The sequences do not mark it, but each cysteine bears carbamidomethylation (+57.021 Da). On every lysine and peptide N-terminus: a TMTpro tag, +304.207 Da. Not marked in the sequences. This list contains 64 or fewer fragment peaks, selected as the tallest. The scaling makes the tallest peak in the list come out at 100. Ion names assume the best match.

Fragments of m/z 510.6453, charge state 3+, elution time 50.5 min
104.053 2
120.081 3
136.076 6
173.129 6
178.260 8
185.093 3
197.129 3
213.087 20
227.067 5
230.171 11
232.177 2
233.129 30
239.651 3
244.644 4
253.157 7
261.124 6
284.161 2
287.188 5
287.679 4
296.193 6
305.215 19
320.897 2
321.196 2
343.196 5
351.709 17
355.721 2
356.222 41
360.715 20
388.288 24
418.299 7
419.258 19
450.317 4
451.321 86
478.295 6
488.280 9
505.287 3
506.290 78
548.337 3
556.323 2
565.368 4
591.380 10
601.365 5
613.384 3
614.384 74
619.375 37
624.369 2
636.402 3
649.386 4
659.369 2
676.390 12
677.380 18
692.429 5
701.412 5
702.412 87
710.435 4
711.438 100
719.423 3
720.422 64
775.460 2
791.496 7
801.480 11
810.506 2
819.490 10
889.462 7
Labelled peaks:
  451.321 y(1) +K
  614.384 y(2) +Y
  711.438 y(3) +P
  356.222 y(3) 2+
  810.506 y(4) +V
  419.258 b(1) +N
  506.290 b(2) +S
  619.375 b(3) +I
  720.422 b(4) +T
  819.490 b(5) +V
  488.280 b(2)-H2O
  601.365 b(3)-H2O
  702.412 b(4)-H2O
  801.480 b(5)-H2O
  478.295 a(2)
  591.380 a(3)
  692.429 a(4)
  791.496 a(5)
  197.129 VP internal
  233.129 PY-CO internal
  261.124 PY internal
  136.076 Imm-Y
  305.215 cleaved tag
Plausible peptides:
- NSITVPYK [99%]
Theoretical neutral mass: 1528.9110 Da; Precursor error: +2.0 ppm; Cleavages seen: 7 of 7; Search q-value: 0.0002; Measured neutral mass: 1528.914 Da; Order not shown by the fragments: none

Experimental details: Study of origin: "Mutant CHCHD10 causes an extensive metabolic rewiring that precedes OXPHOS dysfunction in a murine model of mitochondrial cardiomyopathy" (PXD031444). The specimen is from Mus musculus. Recorded for this sample: material: heart. The peptides result from digestion with trypsin. Run on Orbitrap Fusion Lumos, fragmented with HCD.